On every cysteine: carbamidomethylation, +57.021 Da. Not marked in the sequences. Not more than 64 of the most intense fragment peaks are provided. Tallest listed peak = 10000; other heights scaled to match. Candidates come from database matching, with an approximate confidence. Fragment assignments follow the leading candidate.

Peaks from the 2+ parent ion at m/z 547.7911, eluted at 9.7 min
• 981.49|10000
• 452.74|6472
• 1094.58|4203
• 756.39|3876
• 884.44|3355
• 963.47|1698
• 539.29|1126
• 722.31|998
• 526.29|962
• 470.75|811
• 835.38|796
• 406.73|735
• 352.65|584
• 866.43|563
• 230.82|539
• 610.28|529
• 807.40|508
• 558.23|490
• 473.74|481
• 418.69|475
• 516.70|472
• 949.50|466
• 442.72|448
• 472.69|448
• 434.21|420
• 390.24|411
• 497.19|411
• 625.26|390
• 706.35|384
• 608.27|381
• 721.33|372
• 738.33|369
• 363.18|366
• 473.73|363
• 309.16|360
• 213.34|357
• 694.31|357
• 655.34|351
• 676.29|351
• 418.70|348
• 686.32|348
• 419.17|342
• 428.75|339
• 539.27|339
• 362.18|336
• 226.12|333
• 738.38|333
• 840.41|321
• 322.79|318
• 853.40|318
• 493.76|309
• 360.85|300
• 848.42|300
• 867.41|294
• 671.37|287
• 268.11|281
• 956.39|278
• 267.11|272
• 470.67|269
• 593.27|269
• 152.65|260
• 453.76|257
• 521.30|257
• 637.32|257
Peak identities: 267.11 int. EH; 434.21 y7-NH3++; 497.19 int. TEHE; 526.29 y4; 593.27 int. PQTEH; 637.32 y5-H2O; 655.34 y5; 706.35 b6; 738.38 y6-H2O; 756.39 y6; 807.40 a7; 835.38 b7; 866.43 y7-H2O; 867.41 y7-NH3; 884.44 y7; 963.47 y8-H2O; 981.49 y8
Best hit: LPQTEHELK - 99%
Modifications: none
Calculated monoisotopic mass: 1093.5768 Da
Precursor error: -8.3 ppm
Bonds covered: 7 of 8
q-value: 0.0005
Neutral mass: 1093.568 Da
Order not shown by the fragments: L8-K9

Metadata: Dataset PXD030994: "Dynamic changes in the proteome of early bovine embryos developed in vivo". Sample from Bos taurus. The digest was prepared with trypsin. Instrument for these spectra: timsTOF Pro.